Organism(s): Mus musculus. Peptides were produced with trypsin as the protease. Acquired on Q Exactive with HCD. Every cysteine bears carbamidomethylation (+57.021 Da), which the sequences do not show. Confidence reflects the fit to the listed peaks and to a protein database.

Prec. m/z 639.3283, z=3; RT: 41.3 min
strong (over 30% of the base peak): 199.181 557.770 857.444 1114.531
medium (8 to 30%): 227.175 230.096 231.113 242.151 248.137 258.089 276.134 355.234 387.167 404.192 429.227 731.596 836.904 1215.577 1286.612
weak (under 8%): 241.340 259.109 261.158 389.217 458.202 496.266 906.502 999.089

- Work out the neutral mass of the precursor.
  With 1.00728 as the proton mass, (m/z − 1.00728) × 3 = 1914.963 Da.

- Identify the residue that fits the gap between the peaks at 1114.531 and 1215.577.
  The spacing comes out at 101.046. That corresponds to threonine (T), residue mass 101.048.

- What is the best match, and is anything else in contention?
  IIQFQATPCPK(gg)EQNK [0.99]

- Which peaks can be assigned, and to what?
  y8 = 1114.531; a2 = 199.181; y6 = 857.444; y8^2 = 557.770; internal QF = 276.134; y6^2 = 429.227; y10 = 1286.612; b2 = 227.175; internal PC-CO = 230.096; b3 = 355.234; internal PC = 258.089; internal IQ = 242.151; internal QF-CO = 248.137; internal QFQ = 404.192; y9 = 1215.577; y3 = 389.217; y2 = 261.158

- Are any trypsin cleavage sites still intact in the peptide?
  No site was missed.